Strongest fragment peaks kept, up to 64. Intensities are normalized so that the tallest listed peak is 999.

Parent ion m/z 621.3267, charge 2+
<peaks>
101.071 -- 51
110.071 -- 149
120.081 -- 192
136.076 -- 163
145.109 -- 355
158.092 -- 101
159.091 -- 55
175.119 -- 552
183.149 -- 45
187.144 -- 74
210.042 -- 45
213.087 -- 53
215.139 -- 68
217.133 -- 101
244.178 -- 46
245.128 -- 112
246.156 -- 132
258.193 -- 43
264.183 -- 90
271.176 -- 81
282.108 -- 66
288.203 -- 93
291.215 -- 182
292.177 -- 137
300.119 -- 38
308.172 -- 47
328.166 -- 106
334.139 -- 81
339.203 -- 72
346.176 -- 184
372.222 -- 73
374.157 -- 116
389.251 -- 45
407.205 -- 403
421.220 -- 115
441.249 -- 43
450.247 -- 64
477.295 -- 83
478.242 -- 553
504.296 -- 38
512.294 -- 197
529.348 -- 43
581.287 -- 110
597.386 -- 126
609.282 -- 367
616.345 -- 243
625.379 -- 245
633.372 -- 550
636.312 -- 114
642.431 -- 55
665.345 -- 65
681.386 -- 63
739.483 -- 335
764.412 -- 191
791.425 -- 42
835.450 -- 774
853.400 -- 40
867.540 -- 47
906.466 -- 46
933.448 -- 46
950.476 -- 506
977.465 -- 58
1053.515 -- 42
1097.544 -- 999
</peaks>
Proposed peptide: (itraq4)-FDAMPFTLR (prob. 99%)
Calculated mass: 1240.6396 Da; Error: -0.6 ppm; Explained intensity: 60%; Bond coverage: 7 of 8; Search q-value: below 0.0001; Species: Mus musculus; Precursor neutral mass: 1240.639 Da; Order not shown by the fragments: P5-F6
Fragment annotation: 175.119 (y1); 288.203 (y2); 389.251 (y3); 633.372 (y5); 764.412 (y6); 835.450 (y7); 950.476 (y8); 292.177 (b1); 407.205 (b2); 478.242 (b3); 609.282 (b4); 853.400 (b6); 158.092 (y1-NH3); 271.176 (y2-NH3); 372.222 (y3-NH3); 616.345 (y5-NH3); 933.448 (y8-NH3); 264.183 (a1); 450.247 (a3); 581.287 (a4); 187.144 (TL-CO internal); 215.139 (TL internal); 217.133 (PF-CO internal); 245.128 (PF internal); 328.166 (PFT-H2O internal); 346.176 (PFT internal); 120.081 (imm(F)); 145.109 (intact tag)

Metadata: Source organism: Mus musculus. Sample details: material: sperm; itraq mix: Cmtm4 knockout and wild type. The enzyme used for digestion was trypsin. The mass spectrometer was Q Exactive.